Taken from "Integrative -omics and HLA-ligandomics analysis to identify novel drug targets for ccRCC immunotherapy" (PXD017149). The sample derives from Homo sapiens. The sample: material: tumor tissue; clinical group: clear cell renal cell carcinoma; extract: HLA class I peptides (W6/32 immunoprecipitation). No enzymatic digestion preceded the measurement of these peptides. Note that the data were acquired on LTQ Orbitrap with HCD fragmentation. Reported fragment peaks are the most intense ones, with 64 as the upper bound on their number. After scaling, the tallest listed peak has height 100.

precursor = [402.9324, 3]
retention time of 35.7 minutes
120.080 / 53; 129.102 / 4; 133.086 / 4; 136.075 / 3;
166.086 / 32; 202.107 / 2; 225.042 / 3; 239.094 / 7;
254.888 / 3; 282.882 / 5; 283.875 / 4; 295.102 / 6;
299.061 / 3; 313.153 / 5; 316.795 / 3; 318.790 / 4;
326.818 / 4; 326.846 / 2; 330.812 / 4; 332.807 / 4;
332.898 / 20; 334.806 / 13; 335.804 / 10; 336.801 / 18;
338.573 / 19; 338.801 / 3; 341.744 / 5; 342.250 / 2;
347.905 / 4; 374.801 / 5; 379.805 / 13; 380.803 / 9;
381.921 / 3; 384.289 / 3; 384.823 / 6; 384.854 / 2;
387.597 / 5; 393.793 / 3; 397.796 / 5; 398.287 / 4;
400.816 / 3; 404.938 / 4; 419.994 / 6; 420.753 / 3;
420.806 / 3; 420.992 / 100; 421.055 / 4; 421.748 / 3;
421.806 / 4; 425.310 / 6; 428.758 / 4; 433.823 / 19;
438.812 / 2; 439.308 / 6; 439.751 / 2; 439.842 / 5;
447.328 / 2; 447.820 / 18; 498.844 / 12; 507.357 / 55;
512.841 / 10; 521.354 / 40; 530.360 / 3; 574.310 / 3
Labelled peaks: 166.086 y1+ +F, 313.153 y2+ +F, 398.287 b3+ +KRL, 341.744 b5++ +KR, 447.820 b7++ +IV, 521.354 b8++ +F, 438.812 b7-H2O++, 439.308 b7-NH3++, 512.841 b8-NH3++, 120.080 F immonium
Peptide candidates:
1. KRLKRIVFF (0.99)
Mods: none | Calculated mass: 1205.7761 Da | Precursor error: -0.6 ppm | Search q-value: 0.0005 | Precursor neutral mass: 1205.775 Da